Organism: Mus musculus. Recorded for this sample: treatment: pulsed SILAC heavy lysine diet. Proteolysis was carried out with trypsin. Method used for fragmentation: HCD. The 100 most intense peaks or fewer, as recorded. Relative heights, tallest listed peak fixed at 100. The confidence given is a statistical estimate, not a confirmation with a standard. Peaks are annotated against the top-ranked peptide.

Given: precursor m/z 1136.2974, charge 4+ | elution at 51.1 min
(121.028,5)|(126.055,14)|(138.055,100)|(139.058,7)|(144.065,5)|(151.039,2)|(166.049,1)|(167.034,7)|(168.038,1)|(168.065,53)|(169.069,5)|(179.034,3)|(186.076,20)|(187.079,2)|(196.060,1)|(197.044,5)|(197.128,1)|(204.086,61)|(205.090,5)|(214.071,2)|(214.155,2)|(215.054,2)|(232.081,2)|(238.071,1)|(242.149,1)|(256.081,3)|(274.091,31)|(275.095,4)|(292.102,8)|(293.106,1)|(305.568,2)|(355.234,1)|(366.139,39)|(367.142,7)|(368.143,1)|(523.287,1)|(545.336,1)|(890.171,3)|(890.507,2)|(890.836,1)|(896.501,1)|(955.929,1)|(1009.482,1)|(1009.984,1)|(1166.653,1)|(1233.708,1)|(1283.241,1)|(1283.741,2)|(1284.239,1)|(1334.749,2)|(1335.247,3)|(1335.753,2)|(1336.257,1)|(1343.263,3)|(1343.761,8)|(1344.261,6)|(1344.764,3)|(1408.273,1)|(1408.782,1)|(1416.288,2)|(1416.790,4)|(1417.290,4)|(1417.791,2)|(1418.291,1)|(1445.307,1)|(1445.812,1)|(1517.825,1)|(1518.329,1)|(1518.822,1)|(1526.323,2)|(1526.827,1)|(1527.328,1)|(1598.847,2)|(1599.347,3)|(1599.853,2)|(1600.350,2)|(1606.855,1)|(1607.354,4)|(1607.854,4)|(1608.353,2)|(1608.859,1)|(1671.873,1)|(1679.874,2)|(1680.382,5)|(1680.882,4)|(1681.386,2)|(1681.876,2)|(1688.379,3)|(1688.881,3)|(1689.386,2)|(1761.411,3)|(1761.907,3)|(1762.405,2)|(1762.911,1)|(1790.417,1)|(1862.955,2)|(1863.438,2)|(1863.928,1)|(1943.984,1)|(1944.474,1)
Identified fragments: none made
Interpretation: not identified